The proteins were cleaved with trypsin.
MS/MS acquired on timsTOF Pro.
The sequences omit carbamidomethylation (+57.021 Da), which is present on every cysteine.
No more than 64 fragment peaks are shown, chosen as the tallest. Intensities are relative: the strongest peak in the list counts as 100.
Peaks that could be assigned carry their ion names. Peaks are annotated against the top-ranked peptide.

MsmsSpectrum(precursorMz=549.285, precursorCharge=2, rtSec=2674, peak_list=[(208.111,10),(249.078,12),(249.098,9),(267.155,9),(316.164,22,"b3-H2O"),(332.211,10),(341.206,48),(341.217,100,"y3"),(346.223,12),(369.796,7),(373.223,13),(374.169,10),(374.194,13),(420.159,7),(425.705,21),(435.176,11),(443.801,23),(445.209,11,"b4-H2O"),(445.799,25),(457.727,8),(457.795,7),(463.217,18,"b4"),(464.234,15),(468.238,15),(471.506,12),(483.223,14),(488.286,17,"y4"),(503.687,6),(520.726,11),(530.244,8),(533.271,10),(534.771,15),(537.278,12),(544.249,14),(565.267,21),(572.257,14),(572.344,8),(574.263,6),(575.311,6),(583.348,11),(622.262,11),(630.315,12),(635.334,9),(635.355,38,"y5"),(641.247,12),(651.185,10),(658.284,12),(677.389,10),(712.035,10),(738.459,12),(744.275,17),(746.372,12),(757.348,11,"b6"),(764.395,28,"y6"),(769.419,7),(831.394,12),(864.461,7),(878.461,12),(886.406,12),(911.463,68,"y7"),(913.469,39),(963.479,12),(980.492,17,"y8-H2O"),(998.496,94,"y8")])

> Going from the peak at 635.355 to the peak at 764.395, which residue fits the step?
The observed gap, 129.040, agrees with the residue mass of glutamate (E), 129.043.

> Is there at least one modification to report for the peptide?
Modifications to report: none.

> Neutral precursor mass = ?
1096.555 Da. Working: subtract the proton mass 1.00728 from the m/z, then multiply by 2.

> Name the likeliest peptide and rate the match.
1) VSFEFFPPK: 99%